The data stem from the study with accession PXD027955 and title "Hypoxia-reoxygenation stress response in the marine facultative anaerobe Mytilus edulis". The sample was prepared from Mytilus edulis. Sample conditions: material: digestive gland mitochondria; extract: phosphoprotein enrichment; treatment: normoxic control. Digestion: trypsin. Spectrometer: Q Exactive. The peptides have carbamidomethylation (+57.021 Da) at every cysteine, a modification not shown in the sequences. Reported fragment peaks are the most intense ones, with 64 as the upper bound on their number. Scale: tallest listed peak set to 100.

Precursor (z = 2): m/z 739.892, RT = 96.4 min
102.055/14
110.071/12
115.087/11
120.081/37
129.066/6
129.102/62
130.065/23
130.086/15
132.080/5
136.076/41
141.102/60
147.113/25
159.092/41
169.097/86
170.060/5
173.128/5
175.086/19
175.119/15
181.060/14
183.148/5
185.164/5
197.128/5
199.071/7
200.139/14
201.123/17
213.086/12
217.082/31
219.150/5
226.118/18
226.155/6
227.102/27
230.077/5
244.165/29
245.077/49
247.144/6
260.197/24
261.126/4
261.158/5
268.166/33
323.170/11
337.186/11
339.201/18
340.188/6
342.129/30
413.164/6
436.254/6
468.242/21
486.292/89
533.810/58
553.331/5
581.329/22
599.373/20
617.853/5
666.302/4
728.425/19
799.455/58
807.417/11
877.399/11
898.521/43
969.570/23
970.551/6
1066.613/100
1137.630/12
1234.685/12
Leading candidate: DEPAPAVAELPEIK
Confidence: 0.99
Molecular formula: C66H107N15O23
Monoisotopic mass: 1477.7664 Da
Matched intensity: 69%
Backbone bonds with an ion: 11 of 13
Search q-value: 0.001
Source protein: RP-S5e (MEDL_35216, A0A8S3STG6)
Observed mass: 1477.769 Da
Cleavage: one end was not made by the enzyme
Stretches of unproven order: D1-E2, P11-E12
Labelled peaks: immonium E (102.055), y1-H2O (129.102), y1-NH3 (130.086), int(PA-CO) (141.102), y1 (147.113), int(PA) (169.097), a2 (217.082), int(EP) (227.102), b2 (245.077), y2 (260.197), int(PAV) (268.166), int(PAPA) (337.186), int(APAV) (339.201), int(ELP) (340.188), b3 (342.129), b4 (413.164), int(PAPAV) (436.254), int(PAVAE) (468.242), y4 (486.292), y10 2+ (533.810), int(PAVAEL) (581.329), y5 (599.373), y12 2+ (617.853), y6 (728.425), y7 (799.455), y8 (898.521), y9 (969.570), y10 (1066.613), y12 (1234.685)